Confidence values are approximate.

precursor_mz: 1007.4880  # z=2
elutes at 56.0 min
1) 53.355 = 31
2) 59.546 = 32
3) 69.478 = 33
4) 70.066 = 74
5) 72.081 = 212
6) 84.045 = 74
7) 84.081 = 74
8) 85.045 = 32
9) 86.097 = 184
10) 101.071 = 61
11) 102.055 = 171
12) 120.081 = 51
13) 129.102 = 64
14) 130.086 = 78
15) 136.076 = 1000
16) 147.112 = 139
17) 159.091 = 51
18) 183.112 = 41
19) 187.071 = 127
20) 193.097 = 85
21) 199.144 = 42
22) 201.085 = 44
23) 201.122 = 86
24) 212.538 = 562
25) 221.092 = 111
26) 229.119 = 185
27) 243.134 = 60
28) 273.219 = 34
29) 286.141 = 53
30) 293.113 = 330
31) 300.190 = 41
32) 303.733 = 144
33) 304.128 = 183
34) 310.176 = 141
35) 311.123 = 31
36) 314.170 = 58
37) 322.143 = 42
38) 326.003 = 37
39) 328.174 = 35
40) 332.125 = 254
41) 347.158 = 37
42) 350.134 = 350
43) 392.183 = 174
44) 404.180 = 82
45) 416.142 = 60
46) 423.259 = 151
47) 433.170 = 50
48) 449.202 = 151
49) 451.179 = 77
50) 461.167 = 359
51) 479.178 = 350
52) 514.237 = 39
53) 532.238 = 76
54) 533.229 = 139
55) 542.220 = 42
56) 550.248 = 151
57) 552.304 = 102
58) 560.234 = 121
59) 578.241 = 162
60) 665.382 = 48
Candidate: EGYEVVTAGDGAEALELYK
Assignment confidence: 0.99
Alternatives: none found
Formula: C89H136N20O33
Monoisotopic mass: 2012.9579 Da
Precursor mass error: +1.8 ppm
Matched intensity: 75%
Organism: Fructobacillus tropaeoli
Precursor neutral mass: 2012.961 Da
Matched peaks:
- Y immonium, 136.076
- b4-H2O, 461.167
- b3, 350.134
- b4, 479.178
- int(YE), 293.113
- b3-H2O, 332.125
- V immonium, 72.081
- int(EV), 229.119
- L/I immonium, 86.097
- int(YEV), 392.183
- a1, 102.055
- b5, 578.241
- int(GYEV), 449.202
- a5, 550.248
- y3, 423.259
- y2, 310.176
- y1, 147.112
- b2, 187.071
- b5-H2O, 560.234
- int(GY), 221.092
- y4, 552.304
- int(VT), 201.122
- int(GY-CO), 193.097
- y1-NH3, 130.086
- a4, 451.179
- K-NH3 immonium, 84.081
- E-H2O immonium, 84.045
- y1-H2O, 129.102
- int(LE), 243.134
- int(EAL), 314.170
- y5, 665.382
- int(AE), 201.085
- int(VV), 199.144
- a3, 322.143
- int(VT-H2O), 183.112
- int(VVT), 300.190

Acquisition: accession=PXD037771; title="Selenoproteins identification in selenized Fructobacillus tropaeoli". Sample origin: Fructobacillus tropaeoli. Sample conditions: strain: CRL 2034; material: cell-free extract; medium: MRSf; time: 24 h growth; extract: size-exclusion chromatography selenium peak fraction, trypsin digest. Proteins were cut into peptides with trypsin. Instrument used: Q Exactive HF. Fragmentation used: HCD.